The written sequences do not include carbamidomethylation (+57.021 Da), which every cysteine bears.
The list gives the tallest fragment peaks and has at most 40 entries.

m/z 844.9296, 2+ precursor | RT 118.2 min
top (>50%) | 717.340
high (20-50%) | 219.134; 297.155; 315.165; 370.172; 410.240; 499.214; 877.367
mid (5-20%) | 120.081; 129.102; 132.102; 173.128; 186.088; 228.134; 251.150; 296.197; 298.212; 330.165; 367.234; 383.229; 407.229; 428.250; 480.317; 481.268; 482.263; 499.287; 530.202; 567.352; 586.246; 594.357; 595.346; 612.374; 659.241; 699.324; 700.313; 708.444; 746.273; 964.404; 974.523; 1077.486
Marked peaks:
132.10 → y1 +L
219.13 → y2 +S
717.34 → y7
877.37 → y8 +C
964.40 → y9 +S
1077.49 → y10 +L
228.13 → b2 +LN
315.17 → b3 +S
428.25 → b4 +I
612.37 → b6 +LA
330.17 → y3-H2O
699.32 → y7-H2O
700.31 → y7-NH3
297.16 → b3-H2O
410.24 → b4-H2O
594.36 → b6-H2O
595.35 → b6-NH3
186.09 → GQ internal
298.21 → ILA internal
370.17 → PSGQ internal
499.21 → PSGQE internal
586.25 → PSGQES internal
What it could be:
#1 LNSILALSCPSGQESL, 98%
Mods: only the fixed ones
Calculated monoisotopic mass: 1687.8451 Da
Bonds covered: 9 of 15
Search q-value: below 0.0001
Protein match: Uncharacterized protein (NEMVEDRAFT_v1g247592, A7SV43)
Location: 1308-1323

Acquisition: The sample comes from Nematostella vectensis. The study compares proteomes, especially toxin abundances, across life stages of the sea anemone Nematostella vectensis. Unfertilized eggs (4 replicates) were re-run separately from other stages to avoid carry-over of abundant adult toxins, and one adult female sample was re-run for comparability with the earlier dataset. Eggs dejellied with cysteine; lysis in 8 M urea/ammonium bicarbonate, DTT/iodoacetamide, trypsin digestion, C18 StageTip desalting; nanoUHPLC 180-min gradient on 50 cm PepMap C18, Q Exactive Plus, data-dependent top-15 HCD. Protease for the digest: trypsin. The spectra were recorded with HCD fragmentation.